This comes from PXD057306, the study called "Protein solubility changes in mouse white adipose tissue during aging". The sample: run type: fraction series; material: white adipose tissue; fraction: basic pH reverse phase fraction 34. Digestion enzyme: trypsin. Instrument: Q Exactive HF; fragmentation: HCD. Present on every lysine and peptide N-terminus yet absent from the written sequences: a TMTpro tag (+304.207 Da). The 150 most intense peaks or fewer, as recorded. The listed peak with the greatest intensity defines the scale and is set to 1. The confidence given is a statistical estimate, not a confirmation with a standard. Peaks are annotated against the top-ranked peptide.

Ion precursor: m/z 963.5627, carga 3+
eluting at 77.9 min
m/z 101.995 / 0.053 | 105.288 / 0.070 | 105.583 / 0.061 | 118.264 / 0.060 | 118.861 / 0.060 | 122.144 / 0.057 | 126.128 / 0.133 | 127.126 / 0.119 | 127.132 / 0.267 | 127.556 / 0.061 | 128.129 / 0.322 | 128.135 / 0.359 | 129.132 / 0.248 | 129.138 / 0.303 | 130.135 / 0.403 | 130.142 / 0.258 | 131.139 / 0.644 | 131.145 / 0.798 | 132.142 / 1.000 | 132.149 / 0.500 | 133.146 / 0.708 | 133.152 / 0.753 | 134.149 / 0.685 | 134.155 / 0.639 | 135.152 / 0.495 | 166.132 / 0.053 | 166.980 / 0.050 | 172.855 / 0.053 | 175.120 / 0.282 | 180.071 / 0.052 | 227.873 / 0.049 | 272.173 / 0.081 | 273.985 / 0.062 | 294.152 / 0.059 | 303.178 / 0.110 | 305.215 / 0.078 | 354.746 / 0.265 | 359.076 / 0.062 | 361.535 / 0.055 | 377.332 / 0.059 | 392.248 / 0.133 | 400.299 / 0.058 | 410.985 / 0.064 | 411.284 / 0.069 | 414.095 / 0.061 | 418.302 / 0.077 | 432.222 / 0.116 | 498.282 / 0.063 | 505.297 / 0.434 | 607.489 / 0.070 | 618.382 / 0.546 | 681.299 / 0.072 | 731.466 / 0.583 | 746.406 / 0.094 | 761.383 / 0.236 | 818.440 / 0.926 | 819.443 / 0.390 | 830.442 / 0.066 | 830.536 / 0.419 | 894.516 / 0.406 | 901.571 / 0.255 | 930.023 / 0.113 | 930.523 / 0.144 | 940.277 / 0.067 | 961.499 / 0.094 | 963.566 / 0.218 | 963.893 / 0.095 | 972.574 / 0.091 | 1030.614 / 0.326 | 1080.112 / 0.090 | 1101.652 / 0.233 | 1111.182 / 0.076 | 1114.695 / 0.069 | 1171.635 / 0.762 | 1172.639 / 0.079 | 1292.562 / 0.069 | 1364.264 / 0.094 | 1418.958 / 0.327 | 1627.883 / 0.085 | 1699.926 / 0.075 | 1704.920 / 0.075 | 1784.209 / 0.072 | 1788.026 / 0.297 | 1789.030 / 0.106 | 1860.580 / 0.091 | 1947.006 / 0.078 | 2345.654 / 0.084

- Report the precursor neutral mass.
  Multiplying (m/z − 1.00728) by 3 gives a neutral mass of 2887.666 Da.

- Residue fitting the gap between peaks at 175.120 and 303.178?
  The match is glutamine (Q): gap 128.058, residue mass 128.059.

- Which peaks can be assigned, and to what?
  [(126.128, "reporter ion"), (127.126, "reporter ion"), (127.132, "reporter ion"), (128.129, "reporter ion"), (128.135, "reporter ion"), (129.132, "reporter ion"), (129.138, "reporter ion"), (130.135, "reporter ion"), (130.142, "reporter ion"), (131.139, "reporter ion"), (131.145, "reporter ion"), (132.142, "reporter ion"), (132.149, "reporter ion"), (133.146, "reporter ion"), (133.152, "reporter ion"), (134.149, "reporter ion"), (134.155, "reporter ion"), (135.152, "reporter ion"), (175.120, "y1"), (303.178, "y2"), (305.215, "intact tag"), (432.222, "y3"), (505.297, "b2"), (618.382, "b3"), (731.466, "b4"), (761.383, "y6"), (830.536, "b5"), (894.516, "y13++"), (901.571, "b6"), (961.499, "y8"), (963.566, "prec+++"), (963.893, "prec+++ 13C"), (1030.614, "b7"), (1101.652, "b8"), (1171.635, "y10"), (1172.639, "y10 13C"), (1788.026, "y13"), (1789.030, "y13 13C")]

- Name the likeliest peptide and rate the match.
  AELLVAEAPSKPITVTVEEQR [almost certain]